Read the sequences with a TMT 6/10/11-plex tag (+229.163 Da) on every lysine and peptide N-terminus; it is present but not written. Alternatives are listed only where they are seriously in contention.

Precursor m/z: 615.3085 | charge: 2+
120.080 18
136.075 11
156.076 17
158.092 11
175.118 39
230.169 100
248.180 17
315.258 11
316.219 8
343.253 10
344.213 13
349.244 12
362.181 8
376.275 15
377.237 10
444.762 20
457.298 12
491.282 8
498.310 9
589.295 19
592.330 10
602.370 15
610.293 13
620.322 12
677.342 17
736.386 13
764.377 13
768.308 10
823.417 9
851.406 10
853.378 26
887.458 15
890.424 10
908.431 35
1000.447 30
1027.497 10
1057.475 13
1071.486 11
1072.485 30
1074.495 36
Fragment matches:
y1 175.12
y6 610.29
y9 853.38
b1 377.24
b3 491.28
b4 620.32
b5 677.34
b6 764.38
b7 851.41
b8 908.43
y1-NH3 158.09
y3-NH3 362.18
b8-H2O 890.42
a1 349.24
a4 592.33
a7 823.42
Imm-F 120.08
tag ion 230.17
Suggested sequence: FGGEGSSGFR (prob. 0.99)
Modified residues: only the fixed ones
Elemental formula: C51[13C]4H81N14[15N]O17
Backbone bonds with an ion: 8 of 9
Observed mass: 1228.602 Da
Residues whose order the peaks leave open: none

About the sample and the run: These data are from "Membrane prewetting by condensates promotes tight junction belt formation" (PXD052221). The sample was obtained from Canis lupus familiaris. Sample conditions: strain: MDCK-II. Protease for the digest: trypsin. MS instrument: Orbitrap Fusion Lumos.